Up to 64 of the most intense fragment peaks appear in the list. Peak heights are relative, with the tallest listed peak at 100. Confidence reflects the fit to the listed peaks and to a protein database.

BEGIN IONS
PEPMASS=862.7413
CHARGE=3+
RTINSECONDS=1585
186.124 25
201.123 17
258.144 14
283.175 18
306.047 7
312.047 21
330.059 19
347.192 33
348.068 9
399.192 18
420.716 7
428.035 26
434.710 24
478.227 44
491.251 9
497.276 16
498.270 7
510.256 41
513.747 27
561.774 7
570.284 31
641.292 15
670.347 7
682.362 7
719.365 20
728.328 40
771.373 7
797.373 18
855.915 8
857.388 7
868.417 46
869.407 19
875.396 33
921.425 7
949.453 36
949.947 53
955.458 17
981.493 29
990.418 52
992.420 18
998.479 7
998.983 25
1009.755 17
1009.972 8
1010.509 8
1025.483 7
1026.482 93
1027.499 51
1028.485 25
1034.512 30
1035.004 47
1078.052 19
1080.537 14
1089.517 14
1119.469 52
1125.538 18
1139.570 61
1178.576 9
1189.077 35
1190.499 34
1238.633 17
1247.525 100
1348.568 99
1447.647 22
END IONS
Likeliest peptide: ASPGKVDDNAALVTGAEDFSMYAEK [99%]
Elemental formula: C111H172N28O41S
Theoretical neutral mass: 2585.1955 Da
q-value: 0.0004
Species: Caulobacter vibrioides
Order taken from the database: A1-A10, A23-K25
Peaks accounted for: [(1247.525, "y11"), (1348.568, "y12"), (1026.482, "b11"), (1139.570, "b12"), (990.418, "y8"), (1119.469, "y9"), (478.227, "b10++"), (510.256, "y4"), (728.328, "y6"), (1190.499, "y10"), (875.396, "y7"), (347.192, "y3"), (570.284, "b12++"), (513.747, "b11++"), (186.124, "internal-GK"), (1447.647, "y13"), (283.175, "internal-PGK"), (201.123, "internal-VT"), (1238.633, "b13"), (955.458, "b10"), (641.292, "y5"), (258.144, "y2-H2O"), (670.347, "b14++"), (857.388, "y7-H2O"), (921.425, "b19-NH3++"), (561.774, "b12-NH3++")]

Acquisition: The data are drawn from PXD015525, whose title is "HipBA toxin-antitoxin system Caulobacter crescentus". The sample was obtained from Caulobacter vibrioides NA1000. Cells lysed by pressure disruption, TCA/acetone protein precipitation, Lys-C/trypsin digestion, SCX fractionation, Fe-IMAC phosphopeptide enrichment; nano-LC C18 reversed phase, Q Exactive data-dependent MS/MS, positive mode. Proteolysis was carried out with trypsin. For these measurements the instrument was Q Exactive and fragmentation was done by HCD.